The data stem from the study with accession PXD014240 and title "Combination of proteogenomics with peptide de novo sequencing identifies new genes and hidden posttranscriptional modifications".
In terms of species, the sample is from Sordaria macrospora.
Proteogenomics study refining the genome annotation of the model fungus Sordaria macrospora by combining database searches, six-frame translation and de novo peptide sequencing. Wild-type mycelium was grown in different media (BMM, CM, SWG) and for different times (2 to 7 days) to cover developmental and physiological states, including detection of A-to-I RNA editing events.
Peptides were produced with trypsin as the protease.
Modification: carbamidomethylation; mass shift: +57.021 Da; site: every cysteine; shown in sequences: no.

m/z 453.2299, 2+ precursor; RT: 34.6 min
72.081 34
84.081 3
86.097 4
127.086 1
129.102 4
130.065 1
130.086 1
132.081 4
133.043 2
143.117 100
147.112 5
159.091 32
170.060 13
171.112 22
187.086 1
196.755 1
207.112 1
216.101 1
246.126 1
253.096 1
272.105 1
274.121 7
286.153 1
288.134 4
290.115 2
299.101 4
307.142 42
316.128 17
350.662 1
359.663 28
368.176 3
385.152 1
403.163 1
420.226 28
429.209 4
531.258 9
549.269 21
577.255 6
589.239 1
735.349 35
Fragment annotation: y1 +K = 147.11 | y2 +C = 307.14 | y3 +I = 420.23 | y4 +E = 549.27 | y5 +W = 735.35 | y5++ = 368.18 | b2 +AV = 171.11 | y1-H2O = 129.10 | y1-NH3 = 130.09 | y2-NH3 = 290.12 | y4-H2O = 531.26 | y5-NH3++ = 359.66 | a2 = 143.12 | internal IC-CO = 246.13 | internal IC = 274.12 | internal VW = 286.15 | internal WE-CO = 288.13 | internal WE = 316.13 | internal EIC-H2O = 385.15 | internal EIC = 403.16 | internal WEI = 429.21 | internal WEIC = 589.24 | immonium V = 72.08 | immonium K-NH3 = 84.08 | immonium L/I = 86.10 | immonium C(cam) = 133.04 | immonium W = 159.09
Putative peptide: AVWEICK, 99%
Modifications: only the fixed ones | Monoisotopic mass: 904.4477 Da | Precursor error: -2.7 ppm | Intensity explained: 92% | Bond coverage: 5 of 6 | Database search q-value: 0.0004 | Protein: K Homology domain-containing protein (SMACR_00067, A0A8S8ZHL5) | Protein positions: 196-202 | Taxon: Sordaria macrospora